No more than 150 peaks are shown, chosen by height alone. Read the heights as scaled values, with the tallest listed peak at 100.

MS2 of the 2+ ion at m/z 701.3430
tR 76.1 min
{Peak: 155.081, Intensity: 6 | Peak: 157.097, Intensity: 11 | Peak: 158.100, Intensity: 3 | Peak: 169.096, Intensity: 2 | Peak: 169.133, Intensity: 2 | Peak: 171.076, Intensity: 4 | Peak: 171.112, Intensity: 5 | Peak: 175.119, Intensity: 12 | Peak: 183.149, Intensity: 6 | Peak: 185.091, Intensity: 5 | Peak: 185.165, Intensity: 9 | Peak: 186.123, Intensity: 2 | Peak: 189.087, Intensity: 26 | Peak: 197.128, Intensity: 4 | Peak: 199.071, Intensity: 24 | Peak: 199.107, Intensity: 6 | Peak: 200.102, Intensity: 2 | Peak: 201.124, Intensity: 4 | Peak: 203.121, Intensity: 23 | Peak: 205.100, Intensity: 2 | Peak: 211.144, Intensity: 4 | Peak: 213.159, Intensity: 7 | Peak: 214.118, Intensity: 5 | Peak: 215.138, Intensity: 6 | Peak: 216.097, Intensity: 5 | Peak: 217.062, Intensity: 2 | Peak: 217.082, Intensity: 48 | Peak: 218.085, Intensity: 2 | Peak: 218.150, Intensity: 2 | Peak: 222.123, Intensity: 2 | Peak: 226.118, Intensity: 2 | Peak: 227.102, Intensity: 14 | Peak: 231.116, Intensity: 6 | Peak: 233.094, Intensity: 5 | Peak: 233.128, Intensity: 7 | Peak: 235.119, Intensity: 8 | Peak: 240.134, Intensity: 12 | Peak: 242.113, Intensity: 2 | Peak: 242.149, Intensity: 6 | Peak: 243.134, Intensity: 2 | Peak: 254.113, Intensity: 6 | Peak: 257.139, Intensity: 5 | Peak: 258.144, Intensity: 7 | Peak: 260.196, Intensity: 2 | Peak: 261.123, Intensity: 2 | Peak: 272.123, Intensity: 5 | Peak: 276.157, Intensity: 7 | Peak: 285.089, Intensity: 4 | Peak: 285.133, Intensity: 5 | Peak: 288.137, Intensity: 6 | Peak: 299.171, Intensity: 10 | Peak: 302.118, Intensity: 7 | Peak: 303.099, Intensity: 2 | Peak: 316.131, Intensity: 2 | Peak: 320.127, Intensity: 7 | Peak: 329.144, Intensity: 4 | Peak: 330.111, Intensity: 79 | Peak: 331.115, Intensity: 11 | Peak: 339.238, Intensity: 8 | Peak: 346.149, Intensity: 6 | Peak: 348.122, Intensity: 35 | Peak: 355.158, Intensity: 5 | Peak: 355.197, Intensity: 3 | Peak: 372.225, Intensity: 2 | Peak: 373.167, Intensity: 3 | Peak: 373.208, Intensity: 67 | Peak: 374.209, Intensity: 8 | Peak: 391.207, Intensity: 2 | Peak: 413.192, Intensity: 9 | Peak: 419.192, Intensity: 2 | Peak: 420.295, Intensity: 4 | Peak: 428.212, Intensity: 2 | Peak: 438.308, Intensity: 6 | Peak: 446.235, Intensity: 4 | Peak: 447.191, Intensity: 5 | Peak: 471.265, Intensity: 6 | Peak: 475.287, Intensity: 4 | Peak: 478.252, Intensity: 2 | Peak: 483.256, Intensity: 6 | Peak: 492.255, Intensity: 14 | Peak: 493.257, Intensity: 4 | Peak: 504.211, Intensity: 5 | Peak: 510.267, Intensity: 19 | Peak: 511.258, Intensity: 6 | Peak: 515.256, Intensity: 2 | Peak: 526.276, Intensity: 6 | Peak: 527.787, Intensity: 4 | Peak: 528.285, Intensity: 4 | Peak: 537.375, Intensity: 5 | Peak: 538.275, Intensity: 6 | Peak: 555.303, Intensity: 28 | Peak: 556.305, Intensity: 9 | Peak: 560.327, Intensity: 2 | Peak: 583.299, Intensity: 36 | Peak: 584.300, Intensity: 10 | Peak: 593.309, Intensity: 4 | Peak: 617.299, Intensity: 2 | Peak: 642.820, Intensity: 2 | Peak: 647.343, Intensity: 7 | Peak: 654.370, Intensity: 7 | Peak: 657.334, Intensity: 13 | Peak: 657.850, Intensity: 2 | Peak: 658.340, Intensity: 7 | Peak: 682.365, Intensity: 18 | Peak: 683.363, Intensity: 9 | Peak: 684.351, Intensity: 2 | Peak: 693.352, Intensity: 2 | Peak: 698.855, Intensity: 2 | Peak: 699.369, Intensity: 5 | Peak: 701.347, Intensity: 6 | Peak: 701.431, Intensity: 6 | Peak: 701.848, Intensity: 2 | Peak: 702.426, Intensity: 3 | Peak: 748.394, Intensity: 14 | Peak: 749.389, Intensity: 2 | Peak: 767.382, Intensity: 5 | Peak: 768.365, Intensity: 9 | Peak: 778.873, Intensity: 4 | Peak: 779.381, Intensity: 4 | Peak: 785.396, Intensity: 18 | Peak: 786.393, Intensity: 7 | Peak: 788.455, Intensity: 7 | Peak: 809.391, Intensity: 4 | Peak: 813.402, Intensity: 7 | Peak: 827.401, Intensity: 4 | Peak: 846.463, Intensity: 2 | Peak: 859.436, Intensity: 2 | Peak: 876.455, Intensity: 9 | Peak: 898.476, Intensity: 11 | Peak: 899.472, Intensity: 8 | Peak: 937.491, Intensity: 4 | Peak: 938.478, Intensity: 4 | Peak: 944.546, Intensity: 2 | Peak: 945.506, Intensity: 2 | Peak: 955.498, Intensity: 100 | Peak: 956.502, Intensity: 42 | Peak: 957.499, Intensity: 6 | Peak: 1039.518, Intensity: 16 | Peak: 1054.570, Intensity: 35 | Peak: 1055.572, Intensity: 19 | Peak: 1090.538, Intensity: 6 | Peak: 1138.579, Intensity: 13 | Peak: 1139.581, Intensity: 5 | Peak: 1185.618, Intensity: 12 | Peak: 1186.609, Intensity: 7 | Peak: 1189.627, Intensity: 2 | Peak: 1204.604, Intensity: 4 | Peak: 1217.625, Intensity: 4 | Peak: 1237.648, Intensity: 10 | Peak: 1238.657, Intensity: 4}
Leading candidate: DTMVGLQFHPEK (almost certain)
Modified residues: none; Theoretical neutral mass: 1400.6758 Da; Share of listed intensity explained: 62%; Bond coverage: 9 of 11; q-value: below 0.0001; Precursor neutral mass: 1400.671 Da; Order taken from the database: D1-T2, E11-K12
Peak assignments: 157.097 -> VG internal | 158.100 -> VG internal isotope | 171.112 -> GL internal | 189.087 -> a2 | 199.071 -> b2-H2O | 199.107 -> PE-CO internal | 203.121 -> MV-CO internal | 205.100 -> TM-CO internal | 217.082 -> b2 | 218.085 -> b2 isotope | 227.102 -> PE internal | 231.116 -> MV internal | 233.094 -> TM internal | 235.119 -> HP internal | 242.149 -> LQ internal | 257.139 -> FH-CO internal | 258.144 -> y2-H2O | 276.157 -> y2 | 285.133 -> FH internal | 288.137 -> MVG internal | 299.171 -> GLQ internal | 320.127 -> a3 | 330.111 -> b3-H2O | 331.115 -> b3-H2O isotope | 348.122 -> b3 | 355.197 -> y3-H2O | 373.208 -> y3 | 374.209 -> y3 isotope | 413.192 -> QFH internal | 419.192 -> a4 | 447.191 -> b4 | 478.252 -> y8^2 | 492.255 -> y4-H2O | 493.257 -> y4-H2O isotope | 504.211 -> b5 | 510.267 -> y4 | 526.276 -> LQFH internal | 527.787 -> y9^2 | 528.285 -> y9^2 isotope | 593.309 -> y10^2 | 617.299 -> b6 | 657.334 -> y5 | 658.340 -> y5 isotope | 701.347 -> parent^2 | 701.848 -> parent^2 isotope | 767.382 -> y6-H2O | 768.365 -> y6-NH3 | 785.396 -> y6 | 786.393 -> y6 isotope | 898.476 -> y7 | 899.472 -> y7 isotope | 937.491 -> y8-H2O | 938.478 -> y8-NH3 | 955.498 -> y8 | 956.502 -> y8 isotope | 957.499 -> y8 2nd isotope | 1054.570 -> y9 | 1055.572 -> y9 isotope | 1185.618 -> y10
Probable second peptide in the scan: EKDGVPLKVVYQTSTNAVR, 3+, precursor 702.05. Ions: 175.119 -> y1 | 647.343 -> y6 | 748.394 -> y7 | 876.455 -> y8 | 1039.518 -> y9 | 1138.579 -> y10 | 1237.648 -> y11

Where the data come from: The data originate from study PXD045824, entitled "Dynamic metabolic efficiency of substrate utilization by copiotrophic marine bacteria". The study's record names Alteromonas macleodii and Ruegeria pomeroyi DSS-3. Digestion protease: trypsin. Analysis was carried out on Orbitrap Fusion.